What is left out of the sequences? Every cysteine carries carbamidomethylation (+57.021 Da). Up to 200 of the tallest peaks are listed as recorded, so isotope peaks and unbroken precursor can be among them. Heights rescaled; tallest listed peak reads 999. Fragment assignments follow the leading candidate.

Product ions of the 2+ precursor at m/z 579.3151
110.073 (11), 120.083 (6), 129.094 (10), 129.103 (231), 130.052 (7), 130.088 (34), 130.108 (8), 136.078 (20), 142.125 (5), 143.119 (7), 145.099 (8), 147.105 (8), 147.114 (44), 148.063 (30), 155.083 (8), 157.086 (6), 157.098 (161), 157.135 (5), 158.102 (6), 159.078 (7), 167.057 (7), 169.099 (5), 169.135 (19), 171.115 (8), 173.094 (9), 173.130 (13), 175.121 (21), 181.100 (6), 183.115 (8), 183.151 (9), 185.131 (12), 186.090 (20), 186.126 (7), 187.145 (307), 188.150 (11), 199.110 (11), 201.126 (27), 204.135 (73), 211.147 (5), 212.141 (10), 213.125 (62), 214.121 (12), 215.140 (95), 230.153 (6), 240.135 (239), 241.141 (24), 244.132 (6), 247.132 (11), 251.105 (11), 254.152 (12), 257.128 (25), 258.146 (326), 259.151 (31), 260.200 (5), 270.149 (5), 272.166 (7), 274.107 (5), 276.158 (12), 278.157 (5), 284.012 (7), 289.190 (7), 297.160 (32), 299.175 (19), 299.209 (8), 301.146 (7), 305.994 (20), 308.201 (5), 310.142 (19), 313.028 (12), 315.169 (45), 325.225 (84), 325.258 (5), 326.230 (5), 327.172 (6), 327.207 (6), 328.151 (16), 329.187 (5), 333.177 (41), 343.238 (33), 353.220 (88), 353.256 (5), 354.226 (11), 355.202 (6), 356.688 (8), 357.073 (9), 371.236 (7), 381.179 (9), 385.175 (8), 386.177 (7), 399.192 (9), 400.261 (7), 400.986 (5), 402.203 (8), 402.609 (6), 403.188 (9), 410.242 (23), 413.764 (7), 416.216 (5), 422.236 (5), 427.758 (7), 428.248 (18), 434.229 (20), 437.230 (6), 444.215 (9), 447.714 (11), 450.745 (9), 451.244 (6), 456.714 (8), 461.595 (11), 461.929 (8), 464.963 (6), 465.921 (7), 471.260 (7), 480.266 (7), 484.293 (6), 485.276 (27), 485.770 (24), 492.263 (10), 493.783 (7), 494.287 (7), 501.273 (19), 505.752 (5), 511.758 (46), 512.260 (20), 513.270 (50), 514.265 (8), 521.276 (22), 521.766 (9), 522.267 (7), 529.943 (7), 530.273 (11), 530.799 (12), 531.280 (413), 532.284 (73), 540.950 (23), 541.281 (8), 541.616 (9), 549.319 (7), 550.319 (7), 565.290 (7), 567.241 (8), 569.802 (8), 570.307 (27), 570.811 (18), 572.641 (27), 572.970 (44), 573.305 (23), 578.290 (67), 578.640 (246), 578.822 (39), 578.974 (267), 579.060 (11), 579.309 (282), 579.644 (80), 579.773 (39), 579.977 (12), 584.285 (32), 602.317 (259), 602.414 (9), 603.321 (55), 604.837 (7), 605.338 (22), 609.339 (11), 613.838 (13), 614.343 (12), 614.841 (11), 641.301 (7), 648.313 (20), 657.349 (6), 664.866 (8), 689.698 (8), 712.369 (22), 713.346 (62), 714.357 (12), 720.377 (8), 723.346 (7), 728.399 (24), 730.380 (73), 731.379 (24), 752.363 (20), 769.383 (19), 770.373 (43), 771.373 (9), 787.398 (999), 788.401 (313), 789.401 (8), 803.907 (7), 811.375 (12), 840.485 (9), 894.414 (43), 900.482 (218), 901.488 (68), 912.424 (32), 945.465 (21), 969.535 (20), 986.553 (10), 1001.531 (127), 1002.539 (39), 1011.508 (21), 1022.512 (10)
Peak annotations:
204.135 → y2
333.177 → y3
434.229 → y4
531.280 → y5
602.317 → y6
730.380 → y7
787.398 → y8
900.482 → y9
450.745 → y9^2
1001.531 → y10
501.273 → y10^2
157.098 → b1
258.146 → b2
428.248 → b4
186.126 → y2-H2O
315.169 → y3-H2O
416.216 → y4-H2O
513.270 → y5-H2O
712.369 → y7-H2O
713.346 → y7-NH3
356.688 → y7-H2O^2
769.383 → y8-H2O
770.373 → y8-NH3
492.263 → y10-H2O^2
240.135 → b2-H2O
353.220 → b3-H2O
410.242 → b4-H2O
609.339 → b6-H2O
129.103 → a1
230.153 → a2
343.238 → a3
570.307 → precursor-H2O^2
143.119 → int. IG-CO
169.099 → int. AP
171.115 → int. IG
181.100 → int. PT-H2O
186.090 → int. GQ
187.145 → int. TI-CO
199.110 → int. PT
215.140 → int. TI
257.128 → int. GQA
297.160 → int. QAP
299.175 → int. IGQ
310.142 → int. PTE-H2O
328.151 → int. PTE
399.192 → int. APTE
130.108 → a1+i
158.102 → b1+i
188.150 → int. TI-CO+i
241.141 → b2-H2O+i
259.151 → b2+i
354.226 → b3-H2O+i
451.244 → y9^2+i
532.284 → y5+i
570.811 → precursor-H2O^2+i
603.321 → y6+i
731.379 → y7+i
771.373 → y8-NH3+i
788.401 → y8+i
789.401 → y8+2i
901.488 → y9+i
1002.539 → y10+i
Best hit: [+43.0058]-ITIGQAPTEKG (confidence 0.99)
Modified residues: carbamylation on the N-terminus; Formula: C49H84N14O18; Monoisotopic mass: 1156.6088 Da; Order not shown by the fragments: K10-G11

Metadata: Organism(s): Homo sapiens. Fragmentation technique: HCD.